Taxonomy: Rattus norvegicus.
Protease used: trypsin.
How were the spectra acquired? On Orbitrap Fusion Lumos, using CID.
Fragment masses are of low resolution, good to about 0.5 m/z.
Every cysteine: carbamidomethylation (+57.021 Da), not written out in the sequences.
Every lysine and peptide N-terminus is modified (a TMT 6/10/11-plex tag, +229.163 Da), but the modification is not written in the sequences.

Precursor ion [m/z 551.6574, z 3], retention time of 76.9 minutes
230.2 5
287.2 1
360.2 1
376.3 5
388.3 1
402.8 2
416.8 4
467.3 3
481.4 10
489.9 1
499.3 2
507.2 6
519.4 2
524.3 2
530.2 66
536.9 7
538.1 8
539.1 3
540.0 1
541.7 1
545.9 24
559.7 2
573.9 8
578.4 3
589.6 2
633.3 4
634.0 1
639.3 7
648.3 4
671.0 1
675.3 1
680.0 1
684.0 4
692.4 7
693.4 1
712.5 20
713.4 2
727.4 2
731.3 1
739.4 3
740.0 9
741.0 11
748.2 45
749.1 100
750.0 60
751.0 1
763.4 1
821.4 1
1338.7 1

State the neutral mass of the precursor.
The neutral mass is 1651.950 Da, from (m/z − 1.00728) × 3.

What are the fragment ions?
376.3	y1
507.2	y2
578.4	y3
692.4	y4
633.3	y7(2+)
684.0	y8(2+)
481.4	b5(2+)
538.1	b6(2+)
573.9	b7(2+)
639.3	b8(2+)
545.9	parent-18(3+)
693.4	y4 M+1

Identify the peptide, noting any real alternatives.
GTSKENAMK
ID confidence: near certain, 99%

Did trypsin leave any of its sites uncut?
Yes: after K4 (1 in all).

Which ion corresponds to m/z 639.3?
What appears at m/z 639.3 is b8(2+), namely the first 8 residues (GTSKENAM), charge 2+.

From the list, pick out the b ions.
b5, b6, b7 and b8.

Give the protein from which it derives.
Acyl-CoA-binding protein (Dbi, P11030), residues 64 to 72; number of other genes with the same peptide: 1.